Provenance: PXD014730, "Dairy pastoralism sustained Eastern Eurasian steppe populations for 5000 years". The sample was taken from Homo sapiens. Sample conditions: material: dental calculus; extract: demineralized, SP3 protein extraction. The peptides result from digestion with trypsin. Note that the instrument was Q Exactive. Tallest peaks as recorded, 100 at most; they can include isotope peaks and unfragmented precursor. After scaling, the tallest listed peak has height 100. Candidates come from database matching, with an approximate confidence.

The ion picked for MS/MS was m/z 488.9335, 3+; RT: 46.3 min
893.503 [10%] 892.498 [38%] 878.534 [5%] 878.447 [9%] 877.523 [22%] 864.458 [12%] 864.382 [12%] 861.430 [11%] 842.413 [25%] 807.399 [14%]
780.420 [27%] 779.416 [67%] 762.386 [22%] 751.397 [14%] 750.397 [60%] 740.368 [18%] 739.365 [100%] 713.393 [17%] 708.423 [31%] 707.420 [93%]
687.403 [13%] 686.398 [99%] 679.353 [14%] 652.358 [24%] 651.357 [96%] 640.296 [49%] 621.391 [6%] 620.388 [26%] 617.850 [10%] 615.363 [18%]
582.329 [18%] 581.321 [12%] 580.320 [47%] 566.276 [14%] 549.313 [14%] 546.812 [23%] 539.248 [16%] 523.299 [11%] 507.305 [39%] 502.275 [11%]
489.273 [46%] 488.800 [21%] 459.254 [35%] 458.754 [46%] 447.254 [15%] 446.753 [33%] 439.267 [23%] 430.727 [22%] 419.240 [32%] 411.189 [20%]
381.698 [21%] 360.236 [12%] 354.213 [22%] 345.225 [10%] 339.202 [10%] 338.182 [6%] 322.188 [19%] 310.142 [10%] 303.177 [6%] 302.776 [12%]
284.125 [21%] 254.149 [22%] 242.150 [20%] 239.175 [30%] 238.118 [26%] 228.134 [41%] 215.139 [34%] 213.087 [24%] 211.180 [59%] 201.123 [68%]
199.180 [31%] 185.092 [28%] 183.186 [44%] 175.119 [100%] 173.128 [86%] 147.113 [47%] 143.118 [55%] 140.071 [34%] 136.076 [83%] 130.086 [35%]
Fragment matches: 175.12 -> y1, 360.24 -> y3, 523.30 -> y4, 580.32 -> y5, 651.36 -> y6, 779.42 -> y7, 892.50 -> y8, 446.75 -> y8^2, 546.81 -> y10^2, 582.33 -> y11^2, 617.85 -> y12^2, 762.39 -> y7-NH3, 381.70 -> y7-NH3^2, 213.09 -> b2-H2O, 284.13 -> b3-H2O, 136.08 -> Imm-Y, 447.25 -> y8^2 M+1, 581.32 -> y5 M+1, 652.36 -> y6 M+1, 780.42 -> y7 M+1, 893.50 -> y8 M+1
Candidate: ETAASLLQAGYKGR - 99%
Modifications: none
Theoretical neutral mass: 1463.7732 Da
Mass error: +3.7 ppm
Backbone bonds with an ion: 10 of 13
From protein: Prothrombin (F2, P00734)
Protein positions: 487-500
Organism: Homo sapiens
Measured neutral mass: 1463.779 Da
Residues whose order the peaks leave open: E1-T2, S5-L6, K12-G13